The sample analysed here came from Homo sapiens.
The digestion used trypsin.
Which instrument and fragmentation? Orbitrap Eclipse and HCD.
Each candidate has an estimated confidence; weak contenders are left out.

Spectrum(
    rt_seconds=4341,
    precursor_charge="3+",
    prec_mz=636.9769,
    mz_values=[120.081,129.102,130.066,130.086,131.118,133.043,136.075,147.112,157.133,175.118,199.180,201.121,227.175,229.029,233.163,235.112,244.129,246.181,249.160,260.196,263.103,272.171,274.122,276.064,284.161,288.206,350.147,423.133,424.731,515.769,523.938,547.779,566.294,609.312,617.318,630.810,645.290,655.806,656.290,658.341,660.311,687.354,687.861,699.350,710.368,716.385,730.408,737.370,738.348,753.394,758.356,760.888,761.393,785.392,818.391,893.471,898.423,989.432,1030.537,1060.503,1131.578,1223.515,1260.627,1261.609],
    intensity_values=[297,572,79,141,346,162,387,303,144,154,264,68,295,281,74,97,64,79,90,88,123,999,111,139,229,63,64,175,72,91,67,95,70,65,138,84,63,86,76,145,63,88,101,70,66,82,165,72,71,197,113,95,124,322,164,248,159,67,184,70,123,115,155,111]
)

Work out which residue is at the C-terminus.
K, lysine.

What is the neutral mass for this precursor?
1907.909 Da = 3 × (m/z − 1.00728).

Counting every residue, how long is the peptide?
Residues: 15.

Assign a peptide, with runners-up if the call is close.
LC(cam)DFIETHYLNEQVK
P(correct): 0.99

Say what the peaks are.
120.081 = imm. F, 129.102 = y1-H2O, 130.086 = y1-NH3, 133.043 = imm. C(cam), 136.075 = imm. Y, 147.112 = y1, 246.181 = y2, 274.122 = b2, 423.133 = int(C(cam)DF), 515.769 = y8(2+), 566.294 = y9(2+), 617.318 = y5, 630.810 = y10(2+), 687.354 = y11(2+), 687.861 = y11(2+) 13C, 730.408 = y6, 760.888 = y12(2+), 761.393 = y12(2+) 13C, 893.471 = y7, 898.423 = y14(2+), 1030.537 = y8, 1131.578 = y9, 1260.627 = y10